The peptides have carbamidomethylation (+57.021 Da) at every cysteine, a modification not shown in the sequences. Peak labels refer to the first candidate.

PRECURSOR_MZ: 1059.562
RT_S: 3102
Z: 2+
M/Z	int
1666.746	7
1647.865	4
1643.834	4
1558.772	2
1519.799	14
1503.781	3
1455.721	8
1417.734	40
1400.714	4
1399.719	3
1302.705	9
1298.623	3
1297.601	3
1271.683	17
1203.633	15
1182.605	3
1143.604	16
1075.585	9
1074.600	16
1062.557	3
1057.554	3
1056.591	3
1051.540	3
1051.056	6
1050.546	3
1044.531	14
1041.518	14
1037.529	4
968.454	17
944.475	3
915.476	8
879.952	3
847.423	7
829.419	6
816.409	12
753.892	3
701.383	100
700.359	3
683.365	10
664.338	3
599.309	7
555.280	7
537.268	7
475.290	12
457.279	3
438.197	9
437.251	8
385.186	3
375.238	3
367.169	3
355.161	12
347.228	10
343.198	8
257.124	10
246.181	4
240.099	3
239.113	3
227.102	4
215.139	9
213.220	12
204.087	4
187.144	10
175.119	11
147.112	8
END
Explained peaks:
mz,ion
147.112,y(1)
246.181,y(2)
347.228,y(3)
475.290,y(4)
701.383,y(6)
816.409,y(7)
915.476,y(8)
1044.531,y(9)
1143.604,y(10)
1271.683,y(11)
1519.799,y(13)
1647.865,y(14)
215.139,b(2)
343.198,b(3)
599.309,b(5)
700.359,b(6)
847.423,b(7)
1074.600,b(9)
1203.633,b(10)
1302.705,b(11)
1417.734,b(12)
1643.834,b(14)
457.279,y(4)-H2O
683.365,y(6)-H2O
879.952,y(15)-NH3^2
829.419,b(7)-H2O
1056.591,b(9)-H2O
1057.554,b(9)-NH3
1399.719,b(12)-H2O
1400.714,b(12)-NH3
187.144,a(2)
1050.546,parent-H2O^2
1051.056,parent-NH3^2
227.102,internal PE
257.124,internal QQ
355.161,internal PEQ
375.238,internal FKV
385.186,internal QQQ
555.280,internal PEQTV
Call: TLQQQTFKVEVDPEQTVK
P(correct): 99%
PTMs: none | Formula: C93H152N24O32 | Monoisotopic mass: 2117.1004 Da | Intensity explained: 75%

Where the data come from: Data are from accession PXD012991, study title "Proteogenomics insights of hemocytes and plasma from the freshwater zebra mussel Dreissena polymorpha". Taxon: Dreissena polymorpha. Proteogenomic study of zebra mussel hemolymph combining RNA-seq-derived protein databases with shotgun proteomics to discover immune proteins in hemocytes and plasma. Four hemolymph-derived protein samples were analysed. The protein sample was treated with trypsin for digestion. Instrument for these spectra: Q Exactive.